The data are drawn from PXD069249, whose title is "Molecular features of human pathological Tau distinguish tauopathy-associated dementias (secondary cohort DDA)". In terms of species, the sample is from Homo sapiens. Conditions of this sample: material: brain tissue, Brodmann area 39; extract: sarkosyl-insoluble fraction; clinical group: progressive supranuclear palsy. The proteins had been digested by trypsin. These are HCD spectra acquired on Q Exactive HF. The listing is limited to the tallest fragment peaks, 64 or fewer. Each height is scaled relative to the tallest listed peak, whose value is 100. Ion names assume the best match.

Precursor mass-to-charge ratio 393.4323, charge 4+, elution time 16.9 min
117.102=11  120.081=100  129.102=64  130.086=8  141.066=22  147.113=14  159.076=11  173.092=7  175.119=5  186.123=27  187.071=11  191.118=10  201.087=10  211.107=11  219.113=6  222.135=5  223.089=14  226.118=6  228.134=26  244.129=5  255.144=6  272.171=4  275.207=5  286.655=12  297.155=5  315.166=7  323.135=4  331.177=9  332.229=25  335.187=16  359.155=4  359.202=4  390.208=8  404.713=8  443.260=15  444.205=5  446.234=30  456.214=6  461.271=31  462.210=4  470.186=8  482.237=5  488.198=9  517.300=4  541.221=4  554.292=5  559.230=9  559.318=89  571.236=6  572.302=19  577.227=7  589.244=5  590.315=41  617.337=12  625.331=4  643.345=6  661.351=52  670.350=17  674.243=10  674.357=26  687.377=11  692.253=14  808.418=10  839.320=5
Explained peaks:
mz,ion
147.113,y1 +K
275.207,y2 +K
332.229,y3 +G
461.271,y4 +E
590.315,y5 +E
661.351,y6 +A
331.177,y6++
808.418,y7 +F
404.713,y7++
456.214,y8++ +C
187.071,b2 +AD
559.230,b5 +DKE
129.102,y1-H2O
130.086,y1-NH3
443.260,y4-H2O
222.135,y4-H2O++
572.302,y5-H2O
286.655,y5-H2O++
643.345,y6-H2O
541.221,b5-H2O
159.076,a2
173.092,int AE-CO
186.123,int GK
191.118,int FA-CO
201.087,int AE
219.113,int FA
244.129,int DK
297.155,int EGK-H2O
315.166,int EGK
359.155,int DDK
444.205,int EEGK
488.198,int DDKE
120.081,immonium F
Possible identities: {"ADDKETCFAEEGKK": "confident"}
Mods: none; Formula: C65H103N17O26S; Source protein: Albumin (ALB, P02768); Position in protein: 585-598; Organism: Homo sapiens; Order not fixed by the main ion series: A1-D2, D3-E5